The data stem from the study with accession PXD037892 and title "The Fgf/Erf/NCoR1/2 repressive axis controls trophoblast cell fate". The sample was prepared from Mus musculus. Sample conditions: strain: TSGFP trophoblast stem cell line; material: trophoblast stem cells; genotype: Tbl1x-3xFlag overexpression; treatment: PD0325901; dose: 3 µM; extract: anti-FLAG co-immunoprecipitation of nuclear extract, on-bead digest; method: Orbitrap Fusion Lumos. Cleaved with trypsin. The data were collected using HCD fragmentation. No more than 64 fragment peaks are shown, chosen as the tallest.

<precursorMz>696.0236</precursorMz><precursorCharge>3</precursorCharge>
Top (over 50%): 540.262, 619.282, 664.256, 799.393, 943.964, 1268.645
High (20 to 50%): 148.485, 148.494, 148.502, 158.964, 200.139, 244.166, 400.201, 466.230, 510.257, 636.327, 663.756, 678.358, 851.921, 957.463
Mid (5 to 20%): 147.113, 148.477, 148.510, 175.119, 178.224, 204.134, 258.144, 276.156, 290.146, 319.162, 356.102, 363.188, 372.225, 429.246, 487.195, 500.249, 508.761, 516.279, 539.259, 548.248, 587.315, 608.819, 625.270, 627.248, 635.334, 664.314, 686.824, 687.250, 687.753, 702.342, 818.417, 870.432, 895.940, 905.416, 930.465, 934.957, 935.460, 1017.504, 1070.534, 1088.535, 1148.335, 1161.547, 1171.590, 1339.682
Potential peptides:
* AKPSPEHAPTISAPDASGPQK: 99%
Modifications: none
Molecular formula: C90H144N26O31
Monoisotopic mass: 2085.0491 Da
Error: -0.1 ppm
Backbone bonds with an ion: 15 of 20
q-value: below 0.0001
Observed mass: 2085.049 Da
Ion assignments: 147.113 = y(1); 372.225 = y(3); 429.246 = y(4); 516.279 = y(5); 587.315 = y(6); 702.342 = y(7); 799.393 = y(8); 400.201 = y(8)^2; 870.432 = y(9); 957.463 = y(10); 1171.590 = y(12); 1268.645 = y(13); 1339.682 = y(14); 851.921 = y(17)^2; 943.964 = y(19)^2; 200.139 = b(2); 818.417 = b(8); 508.761 = b(10)^2; 608.819 = b(12)^2; 258.144 = y(2)-17; 934.957 = y(19)-18^2; 935.460 = y(19)-17^2; 500.249 = b(10)-17^2; 635.334 = b(13)-18^2; 548.248 = internal PSPEH; 619.282 = internal PSPEHA